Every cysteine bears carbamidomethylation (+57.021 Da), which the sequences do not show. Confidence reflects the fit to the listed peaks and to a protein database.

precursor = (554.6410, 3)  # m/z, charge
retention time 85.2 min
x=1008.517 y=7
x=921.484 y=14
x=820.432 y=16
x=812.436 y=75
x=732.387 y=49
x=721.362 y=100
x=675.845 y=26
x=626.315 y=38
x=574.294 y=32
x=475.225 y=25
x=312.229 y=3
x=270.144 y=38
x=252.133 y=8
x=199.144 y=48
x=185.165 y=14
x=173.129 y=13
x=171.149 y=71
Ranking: {"VVLVNTSHPGNIGGAAR": "probable, 90%"}
Modified residues: none | Molecular formula: C71H120N24O22 | Mass error: +0.2 ppm | Matched intensity: 54% | Backbone bonds with an ion: 4 of 16 | Source protein: tRNA (cytidine/uridine-2'-O-)-methyltransferase TrmJ (trmJ, Q88PL1) | Position in protein: 7-23 | Organism: Pseudomonas putida | Neutral mass: 1660.901 Da | Residues whose order the peaks leave open: N5-H8, P9-R17
Interpreted peaks:
x=1008.517 y=7 none
x=921.484 y=14 none
x=820.432 y=16 none
x=812.436 y=75 y9
x=732.387 y=49 y15^2
x=721.362 y=100 none
x=675.845 y=26 y14^2
x=626.315 y=38 y13^2
x=574.294 y=32 none
x=475.225 y=25 none
x=312.229 y=3 b3
x=270.144 y=38 none
x=252.133 y=8 none
x=199.144 y=48 b2
x=185.165 y=14 none
x=173.129 y=13 none
x=171.149 y=71 a2

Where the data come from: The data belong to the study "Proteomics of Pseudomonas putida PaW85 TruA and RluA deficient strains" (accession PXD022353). The sample was taken from Pseudomonas putida KT2440. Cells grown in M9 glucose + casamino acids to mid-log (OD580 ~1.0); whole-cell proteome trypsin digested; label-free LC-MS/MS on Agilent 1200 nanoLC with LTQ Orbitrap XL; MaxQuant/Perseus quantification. Recorded for this sample: strain: PaW85 (KT2440 isogenic); material: whole cells; genotype: rluA deletion; medium: M9 glucose + casamino acids; time: mid-log phase. Protein digestion was performed with trypsin. What were the spectra measured on? LTQ Orbitrap XL.